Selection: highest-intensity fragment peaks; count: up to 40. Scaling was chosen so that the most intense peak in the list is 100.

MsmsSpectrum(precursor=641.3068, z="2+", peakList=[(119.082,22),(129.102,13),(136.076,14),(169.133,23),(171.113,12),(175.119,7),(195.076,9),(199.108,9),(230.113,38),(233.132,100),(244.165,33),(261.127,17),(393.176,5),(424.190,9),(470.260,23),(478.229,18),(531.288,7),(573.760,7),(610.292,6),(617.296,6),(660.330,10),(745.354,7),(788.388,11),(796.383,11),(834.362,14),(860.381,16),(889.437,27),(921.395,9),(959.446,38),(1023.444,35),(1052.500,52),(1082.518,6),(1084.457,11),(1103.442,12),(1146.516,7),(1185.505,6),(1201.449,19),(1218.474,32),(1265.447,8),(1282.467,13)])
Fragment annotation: 136.076 -> Y immonium | 175.119 -> y1 | 230.113 -> b2 | 393.176 -> b3 | 531.288 -> y4 | 660.330 -> y5 | 788.388 -> y6 | 889.437 -> y7 | 1052.500 -> y8
Likeliest peptide: TQYTQEELNR (confident)
Calculated monoisotopic mass: 1280.5997 Da; Precursor error: -0.5 ppm; Share of listed intensity explained: 24%; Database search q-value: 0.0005; From protein: Uncharacterized protein (NCAV_1031, A0A2K5ARD4); Position in protein: 187-196; Measured neutral mass: 1280.599 Da; Order not fixed by the main ion series: T1-Q2, E7-N9

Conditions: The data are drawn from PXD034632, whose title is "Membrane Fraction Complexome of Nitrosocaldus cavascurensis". Species of origin: Candidatus Nitrosocaldus cavascurensis. The study investigates the subunit composition of the archaeal ammonia monooxygenase (AMO) complex using blue-native PAGE complexome profiling of membrane protein complexes. This dataset covers the thermophilic ammonia-oxidizing archaeon Nitrosocaldus cavascurensis, grown as a bioreactor batch culture; selected gel bands from one membrane preparation were analysed by mass spectrometry. Recorded for this sample: material: cell membrane fraction; medium: freshwater medium with 1 mM ammonium chloride and 1 mM pyruvate; setting: bioreactor batch culture at 68 °C, pH 7.0; extract: n-dodecyl-beta-D-maltoside solubilized membrane proteins, blue-native PAGE gel bands. The protease here was trypsin. The experiment used Q Exactive HF as its mass spectrometer. These are deconvoluted peaks, so an ion of higher charge, the precursor included, can appear at its 1+ m/z.